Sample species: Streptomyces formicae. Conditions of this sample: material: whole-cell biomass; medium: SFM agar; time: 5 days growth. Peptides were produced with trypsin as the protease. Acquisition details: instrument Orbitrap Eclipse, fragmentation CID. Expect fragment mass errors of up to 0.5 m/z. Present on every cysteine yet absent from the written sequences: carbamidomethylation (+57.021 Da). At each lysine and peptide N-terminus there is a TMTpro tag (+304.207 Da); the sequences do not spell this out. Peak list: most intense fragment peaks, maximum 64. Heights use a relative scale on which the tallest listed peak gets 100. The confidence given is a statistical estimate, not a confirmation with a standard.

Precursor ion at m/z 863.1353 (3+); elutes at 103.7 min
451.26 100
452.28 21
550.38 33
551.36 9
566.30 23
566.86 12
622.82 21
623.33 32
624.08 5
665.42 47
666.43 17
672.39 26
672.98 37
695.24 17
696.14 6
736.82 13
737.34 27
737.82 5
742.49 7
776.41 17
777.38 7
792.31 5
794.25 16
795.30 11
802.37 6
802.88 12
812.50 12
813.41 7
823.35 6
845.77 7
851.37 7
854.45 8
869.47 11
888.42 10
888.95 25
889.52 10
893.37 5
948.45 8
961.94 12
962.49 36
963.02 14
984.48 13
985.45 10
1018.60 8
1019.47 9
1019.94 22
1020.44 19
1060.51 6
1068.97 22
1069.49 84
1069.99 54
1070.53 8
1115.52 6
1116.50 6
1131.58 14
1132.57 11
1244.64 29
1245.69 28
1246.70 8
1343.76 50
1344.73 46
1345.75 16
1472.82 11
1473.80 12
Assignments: 451.26: y1, 550.38: y2, 665.42: y3, 812.50: y4, 869.47: y5, 984.48: y6, 1115.52: y7, 1244.64: y8, 963.02: y14^2+, 776.41: b4, 1018.60: b6, 1131.58: b7, 566.30: b7^2+, 1472.82: b10, 737.34: b10^2+, 802.88: b11^2+, 888.95: b13^2+, 962.49: b14^2+, 1019.94: b15^2+, 1069.49: b16^2+, 622.82: y8^2+ or b8^2+, 672.39: y9^2+ or b9^2+, 1343.76: b9 or y9, 452.28: y1 M+1, 551.36: y2 M+1, 666.43: y3 M+1, 777.38: b4 M+1, 813.41: y4 M+1, 985.45: y6 M+1, 1132.57: b7 M+1, 1245.69: y8 M+1, 1473.80: b10 M+1
Leading candidate: EQTLNQLLVEMDGFDVK - high
Modified residues: only the fixed ones
Molecular formula: C102[13C]14H189N23[15N]4O36S
Theoretical neutral mass: 2586.3860 Da
Error: -0.8 ppm
Backbone bonds with an ion: 12 of 16
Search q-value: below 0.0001
Organism: Streptomyces formicae
Residues the ladder does not order: E1-T3, N5-Q6, L8-V9